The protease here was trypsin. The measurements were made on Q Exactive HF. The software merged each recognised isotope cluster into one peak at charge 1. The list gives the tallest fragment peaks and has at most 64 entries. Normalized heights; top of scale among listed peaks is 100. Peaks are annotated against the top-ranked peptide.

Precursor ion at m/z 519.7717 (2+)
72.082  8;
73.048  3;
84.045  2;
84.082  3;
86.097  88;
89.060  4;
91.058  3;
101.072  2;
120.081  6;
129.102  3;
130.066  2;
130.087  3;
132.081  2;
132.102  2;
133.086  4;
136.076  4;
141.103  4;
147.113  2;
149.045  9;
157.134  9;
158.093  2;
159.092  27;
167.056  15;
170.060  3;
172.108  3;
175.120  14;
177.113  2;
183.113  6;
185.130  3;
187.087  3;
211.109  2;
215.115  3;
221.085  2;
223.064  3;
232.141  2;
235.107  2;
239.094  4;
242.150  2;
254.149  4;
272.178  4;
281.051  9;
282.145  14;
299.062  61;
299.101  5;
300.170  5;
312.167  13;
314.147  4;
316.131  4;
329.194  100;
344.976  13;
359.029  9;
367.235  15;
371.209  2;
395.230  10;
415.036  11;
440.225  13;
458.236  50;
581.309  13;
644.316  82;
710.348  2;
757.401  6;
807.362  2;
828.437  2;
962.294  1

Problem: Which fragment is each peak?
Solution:
- 175.120: y1 +R
- 232.141: y2 +G
- 329.194: y3 +P
- 458.236: y4 +E
- 644.316: y5 +W
- 757.401: y6 +L
- 828.437: y7 +A
- 211.109: b2 +(pyro)-QV
- 282.145: b3 +A
- 395.230: b4 +L
- 581.309: b5 +W
- 710.348: b6 +E
- 158.093: y1-NH3
- 215.115: y2-NH3
- 312.167: y3-NH3
- 440.225: y4-H2O
- 314.147: y5-NH3 2+
- 84.045: a1
- 183.113: a2
- 254.149: a3
- 367.235: a4
- 157.134: int(AL-CO)
- 185.130: int(AL)
- 272.178: int(LW-CO)
- 300.170: int(LW)
- 316.131: int(WE)
- 371.209: int(ALW)
- 72.082: Imm-V
- 86.097: Imm-L/I
- 101.072: Imm-Q
- 159.092: Imm-W

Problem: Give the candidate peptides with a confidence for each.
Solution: (pyro)-QVALWEPGR
Conf.: confident

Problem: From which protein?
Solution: Coronin (SMACR_02227, A0A8S8ZN49), residues 249 to 257.

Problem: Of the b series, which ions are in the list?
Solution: b2, b3, b4, b5 and b6.

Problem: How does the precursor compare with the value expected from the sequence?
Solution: That is an error of -0.6 ppm, since the calculated m/z is 519.7720.

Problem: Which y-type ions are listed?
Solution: y1, y2, y3, y4, y5, y6 and y7.